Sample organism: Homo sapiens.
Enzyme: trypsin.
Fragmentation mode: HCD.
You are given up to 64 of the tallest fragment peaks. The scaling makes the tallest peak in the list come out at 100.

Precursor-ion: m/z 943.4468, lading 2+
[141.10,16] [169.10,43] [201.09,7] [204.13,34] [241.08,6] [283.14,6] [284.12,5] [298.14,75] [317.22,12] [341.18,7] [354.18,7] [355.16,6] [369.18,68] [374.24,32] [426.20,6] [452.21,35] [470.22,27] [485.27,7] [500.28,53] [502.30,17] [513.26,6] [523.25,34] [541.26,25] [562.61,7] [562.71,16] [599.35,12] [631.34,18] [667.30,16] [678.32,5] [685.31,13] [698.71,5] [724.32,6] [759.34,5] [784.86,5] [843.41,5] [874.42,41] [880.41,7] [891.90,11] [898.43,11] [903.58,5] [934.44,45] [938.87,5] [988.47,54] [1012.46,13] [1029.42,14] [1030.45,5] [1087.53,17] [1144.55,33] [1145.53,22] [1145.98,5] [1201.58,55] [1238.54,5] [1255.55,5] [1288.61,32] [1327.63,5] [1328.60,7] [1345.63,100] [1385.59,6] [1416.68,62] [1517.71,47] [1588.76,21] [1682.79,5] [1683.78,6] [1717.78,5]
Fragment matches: 204.13 y2 +GK | 317.22 y3 +L | 374.24 y4 +G | 502.30 y5 +Q | 631.34 y6 +E | 874.42 y9 +GGE | 988.47 y10 +N | 1087.53 y11 +V | 1144.55 y12 +G | 1201.58 y13 +G | 1288.61 y14 +S | 1345.63 y15 +G | 1416.68 y16 +A | 1517.71 y17 +T | 1588.76 y18 +A | 1717.78 y19 +E | 169.10 b2 +PA | 298.14 b3 +E | 369.18 b4 +A | 470.22 b5 +T | 541.26 b6 +A | 685.31 b8 +GS | 898.43 b11 +GGV | 1012.46 b12 +N | 1255.55 b15 +GGE | 485.27 y5-17 | 1327.63 y15-18 | 1328.60 y15-17 | 452.21 b5-18 | 523.25 b6-18 | 667.30 b8-18 | 724.32 b9-18 | 880.41 b11-18 | 1238.54 b15-17 | 141.10 a2 | 341.18 a4 | 934.44 prec-18^2 | 201.09 int AE
Candidate: PAEATAGSGGVNGGEEQGLGK
Certainty: very high
Competing matches: none in contention
Modified residues: none | Calculated mass: 1884.8813 Da | Error: -1.2 ppm | Matched intensity: 82% | Bonds covered: 16 of 20 | Species: Homo sapiens | Observed mass: 1884.879 Da